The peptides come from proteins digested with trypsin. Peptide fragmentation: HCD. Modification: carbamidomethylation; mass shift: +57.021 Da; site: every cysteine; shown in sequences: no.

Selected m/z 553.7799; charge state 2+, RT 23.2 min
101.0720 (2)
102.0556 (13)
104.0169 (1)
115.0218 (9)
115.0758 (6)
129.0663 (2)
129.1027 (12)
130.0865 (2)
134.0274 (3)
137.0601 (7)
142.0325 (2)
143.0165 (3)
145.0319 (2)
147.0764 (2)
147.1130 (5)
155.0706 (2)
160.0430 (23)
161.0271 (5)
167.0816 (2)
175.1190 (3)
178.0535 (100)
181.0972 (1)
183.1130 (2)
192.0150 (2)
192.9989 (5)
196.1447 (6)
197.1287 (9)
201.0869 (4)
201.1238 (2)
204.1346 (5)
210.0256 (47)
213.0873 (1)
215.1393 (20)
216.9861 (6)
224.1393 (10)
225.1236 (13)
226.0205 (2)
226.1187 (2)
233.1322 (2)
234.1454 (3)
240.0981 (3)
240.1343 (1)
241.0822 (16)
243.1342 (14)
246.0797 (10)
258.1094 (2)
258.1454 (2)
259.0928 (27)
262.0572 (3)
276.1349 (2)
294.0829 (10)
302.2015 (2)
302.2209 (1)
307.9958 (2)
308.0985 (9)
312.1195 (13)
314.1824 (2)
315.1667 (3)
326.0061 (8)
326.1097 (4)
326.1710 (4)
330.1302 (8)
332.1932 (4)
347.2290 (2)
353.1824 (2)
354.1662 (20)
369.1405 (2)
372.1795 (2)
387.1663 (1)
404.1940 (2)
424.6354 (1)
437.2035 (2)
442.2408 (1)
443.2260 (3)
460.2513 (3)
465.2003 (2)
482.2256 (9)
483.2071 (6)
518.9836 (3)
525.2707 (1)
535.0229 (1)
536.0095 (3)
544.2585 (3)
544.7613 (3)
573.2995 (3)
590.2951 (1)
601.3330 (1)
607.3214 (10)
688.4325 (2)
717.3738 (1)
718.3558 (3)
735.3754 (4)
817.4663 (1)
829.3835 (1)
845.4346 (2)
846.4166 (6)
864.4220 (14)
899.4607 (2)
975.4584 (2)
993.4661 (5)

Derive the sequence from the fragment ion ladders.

At charge 2+, a precursor m/z of 553.7799 gives a neutral mass of 1105.545 Da.

The y ions, taken from the C-terminus, build up from water plus a proton (19.018):
y1 147.1130: +128.0952 = K
y2 204.1346: +57.0216 = G
y3 332.1932: +128.0586 = Q
y4 460.2513: +128.0581 = Q
y5 607.3214: +147.0701 = F
y6 735.3754: +128.0540 = Q
y7 864.4220: +129.0466 = E
y8 993.4661: +129.0441 = E
Last y ion to whole peptide (MH+): 113.09 = L/I

We read the b series from the N-terminus, starting from a proton (1.007):
b2 243.1342: +242.1269 = tentatively E + L/I, or K + N, order unknown
b3 372.1795: +129.0453 = E

Result: LEEQFQQGK, 1105.540 Da (calculated). The masses do not tell L from I, so that choice is not read from the ladders.

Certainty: 99%
Fragment matches:
215.1393 a2
354.1662 b3-H2O
864.4220 y7
243.1342 b2
225.1236 b2-H2O
102.0556 imm(E)
129.1027 y1-H2O
607.3214 y5
482.2256 b4-H2O
483.2071 b4-NH3
846.4166 y7-H2O
204.1346 y2
147.1130 y1
993.4661 y8
332.1932 y3
735.3754 y6
443.2260 y4-NH3
315.1667 y3-NH3
460.2513 y4
718.3558 y6-NH3
404.1940 int. QFQ
975.4584 y8-H2O
101.0720 imm(Q)
130.0865 y1-NH3
314.1824 y3-H2O
372.1795 b3
590.2951 y5-NH3
442.2408 y4-H2O